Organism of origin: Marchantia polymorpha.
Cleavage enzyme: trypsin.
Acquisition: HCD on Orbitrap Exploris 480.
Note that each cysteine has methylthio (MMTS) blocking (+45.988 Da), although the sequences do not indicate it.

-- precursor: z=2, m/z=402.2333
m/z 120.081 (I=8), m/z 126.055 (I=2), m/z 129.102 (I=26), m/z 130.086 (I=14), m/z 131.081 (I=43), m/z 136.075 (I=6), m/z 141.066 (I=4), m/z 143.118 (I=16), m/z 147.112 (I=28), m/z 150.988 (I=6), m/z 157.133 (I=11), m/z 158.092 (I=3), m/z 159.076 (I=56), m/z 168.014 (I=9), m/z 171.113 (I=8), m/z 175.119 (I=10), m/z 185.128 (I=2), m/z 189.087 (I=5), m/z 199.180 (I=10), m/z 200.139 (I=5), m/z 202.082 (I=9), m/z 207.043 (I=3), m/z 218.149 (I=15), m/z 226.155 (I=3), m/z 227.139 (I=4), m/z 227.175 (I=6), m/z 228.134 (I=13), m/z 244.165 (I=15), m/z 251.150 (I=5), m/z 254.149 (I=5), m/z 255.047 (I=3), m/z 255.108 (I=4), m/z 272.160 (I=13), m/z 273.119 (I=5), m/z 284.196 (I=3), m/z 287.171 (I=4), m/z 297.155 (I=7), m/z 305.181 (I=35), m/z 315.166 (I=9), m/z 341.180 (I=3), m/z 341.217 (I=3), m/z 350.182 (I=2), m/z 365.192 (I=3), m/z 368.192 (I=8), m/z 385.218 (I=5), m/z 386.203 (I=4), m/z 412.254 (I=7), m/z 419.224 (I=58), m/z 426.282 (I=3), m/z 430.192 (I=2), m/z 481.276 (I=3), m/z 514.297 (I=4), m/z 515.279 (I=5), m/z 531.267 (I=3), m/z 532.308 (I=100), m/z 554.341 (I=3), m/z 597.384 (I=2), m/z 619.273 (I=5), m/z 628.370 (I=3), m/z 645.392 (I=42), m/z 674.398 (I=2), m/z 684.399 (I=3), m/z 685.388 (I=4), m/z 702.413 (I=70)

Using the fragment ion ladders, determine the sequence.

Precursor neutral mass is 802.452 Da (m/z 402.2333, charge state 2+).

The y ladder begins at 19.018 (water plus a proton) and is read from the C-terminus:
y1 147.112: +128.094 = K
y2 218.149: +71.037 = A
y3 305.181: +87.032 = S
y4 419.224: +114.043 = N
y5 532.308: +113.084 = L/I
y6 645.392: +113.084 = L/I
y7 702.413: +57.021 = G
From: last y ion; to: whole peptide (MH+); difference: 101.05 = T

With a proton (1.007) as the starting point, the b ladder from the N-terminus reads:
b2 159.076: +158.069 = perhaps A + S, or G + T (order unknown)
b3 272.160: +113.084 = L/I

Result: TGLLNSAK, 802.455 Da (calculated). These steps cannot tell L from I.

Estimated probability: 0.99
Explained peaks:
- 129.102: y1-H2O
- 130.086: y1-NH3
- 131.081: a2
- 141.066: b2-H2O
- 143.118: int. GL-CO
- 147.112: y1
- 159.076: b2
- 171.113: int. GL
- 199.180: int. LL-CO
- 200.139: y2-H2O
- 202.082: int. NS
- 218.149: y2
- 227.175: int. LL
- 228.134: int. LN
- 244.165: a3
- 254.149: b3-H2O
- 255.108: int. NSA-H2O
- 272.160: b3
- 273.119: int. NSA
- 284.196: int. GLL
- 287.171: y3-H2O
- 297.155: int. LNS-H2O
- 305.181: y3
- 315.166: int. LNS
- 341.217: int. LLN
- 386.203: int. LNSA
- 419.224: y4
- 481.276: b5-H2O
- 514.297: y5-H2O
- 515.279: y5-NH3
- 532.308: y5
- 628.370: y6-NH3
- 645.392: y6
- 684.399: y7-H2O
- 685.388: y7-NH3
- 702.413: y7